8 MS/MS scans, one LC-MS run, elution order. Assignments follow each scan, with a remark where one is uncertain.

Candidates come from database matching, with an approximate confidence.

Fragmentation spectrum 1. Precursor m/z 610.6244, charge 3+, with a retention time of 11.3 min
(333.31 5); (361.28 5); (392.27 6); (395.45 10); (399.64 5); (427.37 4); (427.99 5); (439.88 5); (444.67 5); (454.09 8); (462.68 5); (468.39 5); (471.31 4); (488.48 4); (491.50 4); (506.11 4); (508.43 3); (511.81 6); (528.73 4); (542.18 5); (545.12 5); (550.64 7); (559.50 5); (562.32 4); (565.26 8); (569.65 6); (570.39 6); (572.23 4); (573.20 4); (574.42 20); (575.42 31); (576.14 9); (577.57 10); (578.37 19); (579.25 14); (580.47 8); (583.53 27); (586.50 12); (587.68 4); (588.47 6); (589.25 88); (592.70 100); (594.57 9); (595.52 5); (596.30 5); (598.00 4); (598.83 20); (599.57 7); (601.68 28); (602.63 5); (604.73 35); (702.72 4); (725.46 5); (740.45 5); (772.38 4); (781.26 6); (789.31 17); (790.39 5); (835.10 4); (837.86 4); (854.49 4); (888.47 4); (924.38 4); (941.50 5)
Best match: [TMTpro]-YQSGGGSVSENHM[Oxidation]R as its M+1 isotope
Confidence: very strong, 98%
Residues the ladder does not order: S3-G4, S9-R14
Assignments: 789.31: y6+, 395.45: y6++, 888.47: y7+, 468.39: b1+, 596.30: b2+, 740.45: b4+, 854.49: b6+, 941.50: b7+, 578.37: b2-H2O+, 604.73: parent-H2O+++, 790.39: y6+ iso1

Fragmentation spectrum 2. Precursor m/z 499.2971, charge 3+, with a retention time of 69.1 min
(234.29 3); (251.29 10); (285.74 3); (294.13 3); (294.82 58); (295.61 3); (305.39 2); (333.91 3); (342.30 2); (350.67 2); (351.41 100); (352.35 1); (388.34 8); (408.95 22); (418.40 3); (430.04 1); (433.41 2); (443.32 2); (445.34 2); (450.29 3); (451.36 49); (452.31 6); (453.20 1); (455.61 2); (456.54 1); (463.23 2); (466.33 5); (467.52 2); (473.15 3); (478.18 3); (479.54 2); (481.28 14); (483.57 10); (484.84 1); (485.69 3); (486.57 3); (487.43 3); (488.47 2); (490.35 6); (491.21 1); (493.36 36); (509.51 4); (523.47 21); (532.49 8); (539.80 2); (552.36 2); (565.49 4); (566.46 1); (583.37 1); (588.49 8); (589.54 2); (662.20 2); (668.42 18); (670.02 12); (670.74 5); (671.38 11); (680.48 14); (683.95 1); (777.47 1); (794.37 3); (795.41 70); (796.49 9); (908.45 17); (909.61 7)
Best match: [TMTpro]-LFN[Deamidated]DIHK[TMTpro]
Confidence: very strong, 99%
Residues the ladder does not order: none
Assignments: 451.36: y1+, 588.49: y2+, 294.82: y2++, 351.41: y3++, 408.95: y4++, 466.33: y5++, 418.40: b1+, 565.49: b2+, 680.48: b3+, 795.41: b4+, 908.45: b5+, 523.47: b6++, 493.36: parent-H2O+++, 452.31: y1+ iso1, 566.46: b2+ iso1, 589.54: y2+ iso1, 796.49: b4+ iso1, 909.61: b5+ iso1

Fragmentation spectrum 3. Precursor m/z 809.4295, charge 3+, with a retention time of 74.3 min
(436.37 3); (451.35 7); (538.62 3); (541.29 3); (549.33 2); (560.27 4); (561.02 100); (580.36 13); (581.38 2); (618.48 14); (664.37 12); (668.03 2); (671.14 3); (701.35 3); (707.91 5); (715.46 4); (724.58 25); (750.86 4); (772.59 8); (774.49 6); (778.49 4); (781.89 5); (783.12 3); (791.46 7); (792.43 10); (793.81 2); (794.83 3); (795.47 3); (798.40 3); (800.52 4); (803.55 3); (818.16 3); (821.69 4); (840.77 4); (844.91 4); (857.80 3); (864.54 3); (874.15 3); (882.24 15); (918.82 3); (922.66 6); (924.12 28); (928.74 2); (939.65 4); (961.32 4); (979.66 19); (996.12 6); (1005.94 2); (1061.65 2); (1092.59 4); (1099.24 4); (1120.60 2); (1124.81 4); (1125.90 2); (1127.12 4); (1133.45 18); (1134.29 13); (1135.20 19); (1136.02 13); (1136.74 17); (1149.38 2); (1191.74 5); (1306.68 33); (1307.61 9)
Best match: [TMTpro]-MLDAEDIVN[Deamidated]TARPDEK[TMTpro]
Confidence: very strong, 99%
Residues the ladder does not order: A4-E5, T10-R12, P13-D14
Assignments: 451.35: y1+, 580.36: y2+, 792.43: y4+, 1120.60: y7+, 561.02: y7++, 618.48: y8++, 668.03: y9++, 724.58: y10++, 882.24: y13++, 939.65: y14++, 996.12: y15++, 436.37: b1+, 549.33: b2+, 664.37: b3+, 864.54: b5+, 1092.59: b7+, 1191.74: b8+, 1306.68: b9+, 924.12: b14++, 774.49: y4-H2O+, 979.66: b15-H2O++ or b6+, 581.38: y2+ iso1, 1307.61: b9+ iso1

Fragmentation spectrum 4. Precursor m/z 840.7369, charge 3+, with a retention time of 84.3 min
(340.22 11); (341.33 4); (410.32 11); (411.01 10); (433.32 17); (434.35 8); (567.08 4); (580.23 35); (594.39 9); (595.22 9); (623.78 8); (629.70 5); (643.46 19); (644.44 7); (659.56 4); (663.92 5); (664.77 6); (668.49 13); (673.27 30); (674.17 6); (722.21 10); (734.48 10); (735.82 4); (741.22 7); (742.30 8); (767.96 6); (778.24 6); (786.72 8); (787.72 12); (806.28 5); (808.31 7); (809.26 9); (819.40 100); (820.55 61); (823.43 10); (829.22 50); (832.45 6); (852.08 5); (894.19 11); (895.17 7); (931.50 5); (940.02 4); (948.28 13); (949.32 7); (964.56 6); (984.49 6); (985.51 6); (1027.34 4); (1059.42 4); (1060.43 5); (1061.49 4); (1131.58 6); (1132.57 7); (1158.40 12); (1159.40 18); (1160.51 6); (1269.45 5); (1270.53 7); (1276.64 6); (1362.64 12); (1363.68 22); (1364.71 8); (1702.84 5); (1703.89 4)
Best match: [TMTpro]-QPLPDEFGSSPLEPGAC[Carbamidomethyl]N[Deamidated]GSR
Confidence: strong, 90%
Residues the ladder does not order: P2-L3, P4-E6, G8-S10, P11-L12, G15-A16, C17-R21
Assignments: 594.39: y5+, 722.21: y7+, 819.40: y8+, 410.32: y8++, 948.28: y9+, 1158.40: y11+, 580.23: y11++, 433.32: b1+, 643.46: b3+, 984.49: b6+, 1131.58: b7+, 1362.64: b10+, 786.72: b12++, 673.27: b10-H2O++ or b10-NH3++, 644.44: b3+ iso1, 820.55: y8+ iso1, 949.32: y9+ iso1

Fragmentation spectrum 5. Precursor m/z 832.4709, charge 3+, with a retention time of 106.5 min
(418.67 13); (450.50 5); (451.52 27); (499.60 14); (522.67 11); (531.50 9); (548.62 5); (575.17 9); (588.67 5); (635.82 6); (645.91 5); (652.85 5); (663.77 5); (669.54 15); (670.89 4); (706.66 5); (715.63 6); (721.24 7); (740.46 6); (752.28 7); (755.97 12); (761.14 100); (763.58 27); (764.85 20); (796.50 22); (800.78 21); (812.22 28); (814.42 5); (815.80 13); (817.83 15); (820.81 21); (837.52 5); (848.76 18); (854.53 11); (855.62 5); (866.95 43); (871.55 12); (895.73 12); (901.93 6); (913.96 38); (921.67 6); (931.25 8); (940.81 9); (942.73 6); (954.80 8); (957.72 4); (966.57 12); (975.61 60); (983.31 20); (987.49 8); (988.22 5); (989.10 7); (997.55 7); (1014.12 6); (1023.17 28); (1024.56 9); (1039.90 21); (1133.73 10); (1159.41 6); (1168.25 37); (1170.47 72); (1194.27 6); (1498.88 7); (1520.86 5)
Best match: none found

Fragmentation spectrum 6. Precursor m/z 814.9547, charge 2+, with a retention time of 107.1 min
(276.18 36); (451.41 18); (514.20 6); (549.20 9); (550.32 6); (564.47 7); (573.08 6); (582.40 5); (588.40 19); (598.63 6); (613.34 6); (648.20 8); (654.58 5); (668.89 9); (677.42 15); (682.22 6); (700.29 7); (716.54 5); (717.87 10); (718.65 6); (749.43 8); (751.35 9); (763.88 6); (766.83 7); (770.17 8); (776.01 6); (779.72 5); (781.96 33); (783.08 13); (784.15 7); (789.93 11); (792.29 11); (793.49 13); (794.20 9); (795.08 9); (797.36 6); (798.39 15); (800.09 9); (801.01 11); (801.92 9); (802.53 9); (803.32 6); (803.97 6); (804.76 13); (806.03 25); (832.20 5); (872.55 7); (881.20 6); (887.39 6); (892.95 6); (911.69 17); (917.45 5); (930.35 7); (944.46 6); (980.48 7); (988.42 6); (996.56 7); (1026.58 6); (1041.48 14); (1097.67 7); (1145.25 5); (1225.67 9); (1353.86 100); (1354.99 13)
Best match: [TMTpro]-AVLPLLDAQQPC[Carbamidomethyl]
Confidence: very strong, 99%
Residues the ladder does not order: A1-L3, P11-C12
Assignments: 276.18: y2+, 944.46: y8+, 1041.48: y9+, 588.40: b3+, 798.39: b5+, 911.69: b6+, 1026.58: b7+, 1097.67: b8+, 1225.67: b9+, 1353.86: b10+, 514.20: y4-H2O+, 700.29: y6-H2O+, 806.03: parent-H2O++, 1354.99: b10+ iso1

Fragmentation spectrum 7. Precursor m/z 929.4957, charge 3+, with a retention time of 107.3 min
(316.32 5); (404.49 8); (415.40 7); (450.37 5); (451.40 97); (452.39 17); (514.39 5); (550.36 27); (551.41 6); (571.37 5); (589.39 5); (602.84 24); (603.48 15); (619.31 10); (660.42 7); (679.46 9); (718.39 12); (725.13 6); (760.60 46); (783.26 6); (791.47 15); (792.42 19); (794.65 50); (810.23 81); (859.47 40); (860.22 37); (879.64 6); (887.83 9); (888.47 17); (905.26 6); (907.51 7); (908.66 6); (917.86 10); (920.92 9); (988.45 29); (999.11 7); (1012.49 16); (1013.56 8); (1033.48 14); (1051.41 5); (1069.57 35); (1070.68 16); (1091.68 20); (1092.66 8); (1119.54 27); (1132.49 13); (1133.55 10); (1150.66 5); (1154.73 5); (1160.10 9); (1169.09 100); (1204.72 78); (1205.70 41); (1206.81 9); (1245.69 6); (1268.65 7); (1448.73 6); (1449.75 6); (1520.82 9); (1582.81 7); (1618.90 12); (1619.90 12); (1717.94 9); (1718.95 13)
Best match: [TMTpro]-VNAAMN[Deamidated]GQLPFAVVGSMDEVK[TMTpro]
Confidence: moderate, 80%
Not ruled out: [TMTpro]-VNAAMNGQ[Deamidated]LPFAVVGSMDEVK[TMTpro] (very weak, 15%)
Same sequence; the site is what is uncertain.
Assignments for the leading candidate: 451.40: y1+, 550.36: y2+, 679.46: y3+, 794.65: y4+, 1012.49: y6+, 1069.57: y7+, 1582.81: y12+, 792.42: y12++, 404.49: b1+, 589.39: b3+, 660.42: b4+, 791.47: b5+, 1091.68: b8+, 1204.72: b9+, 1448.73: b11+, 725.13: b11++, 760.60: b12++, 1618.90: b13+, 810.23: b13++, 1717.94: b14+, 859.47: b14++, 887.83: b15++, 1119.54: b19++, 907.51: y5-H2O+, 1150.66: y8-H2O+, 571.37: b3-H2O+, 452.39: y1+ iso1, 551.41: y2+ iso1, 1013.56: y6+ iso1, 1070.68: y7+ iso1, 1092.66: b8+ iso1, 1205.70: b9+ iso1, 1449.75: b11+ iso1, 1619.90: b13+ iso1

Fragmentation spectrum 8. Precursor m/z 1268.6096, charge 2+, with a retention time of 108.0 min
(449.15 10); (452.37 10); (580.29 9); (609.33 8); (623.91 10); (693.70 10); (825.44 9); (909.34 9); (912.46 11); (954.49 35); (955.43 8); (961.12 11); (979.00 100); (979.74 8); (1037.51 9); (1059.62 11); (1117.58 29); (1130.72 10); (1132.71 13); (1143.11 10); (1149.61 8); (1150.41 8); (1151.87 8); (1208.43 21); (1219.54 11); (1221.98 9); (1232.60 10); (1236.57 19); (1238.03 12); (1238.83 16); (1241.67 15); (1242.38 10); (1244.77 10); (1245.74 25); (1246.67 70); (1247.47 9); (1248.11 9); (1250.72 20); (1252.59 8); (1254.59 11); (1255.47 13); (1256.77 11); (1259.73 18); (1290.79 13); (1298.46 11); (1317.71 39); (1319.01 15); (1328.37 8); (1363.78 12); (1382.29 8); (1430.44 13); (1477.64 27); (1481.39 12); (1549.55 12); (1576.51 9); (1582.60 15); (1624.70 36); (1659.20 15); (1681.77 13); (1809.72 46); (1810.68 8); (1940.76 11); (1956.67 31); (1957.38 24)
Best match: [TMTpro]-FGSTQEYEAC[Carbamidomethyl]FGQFILTPH
Confidence: very strong, 99%
Residues the ladder does not order: G2-S3, T4-Q5, I15-H19
Assignments: 580.29: y5+, 912.46: y8+, 1059.62: y9+, 1219.54: y10+, 1290.79: y11+, 1582.60: y13+, 1940.76: y16+, 452.37: b1+, 825.44: b5+, 954.49: b6+, 1117.58: b7+, 1246.67: b8+, 1317.71: b9+, 1477.64: b10+, 1624.70: b11+, 1681.77: b12+, 1809.72: b13+, 1956.67: b14+, 1259.73: parent-H2O++, 955.43: b6+ iso1, 1810.68: b13+ iso1

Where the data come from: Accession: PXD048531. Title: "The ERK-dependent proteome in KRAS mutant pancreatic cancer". Species: Homo sapiens. Experimental condition: material: cultured cells; health: pancreatic ductal adenocarcinoma (KRAS mutant); extract: total peptides (global proteome); multiplexed conditions: SCH772984 1 uM vs vehicle (DMSO), 1 h and 24 h; fraction: 8. Proteolytic enzyme: trypsin. Data were collected with CID fragmentation on Orbitrap Fusion Lumos. Expect fragment mass errors of up to 0.5 m/z.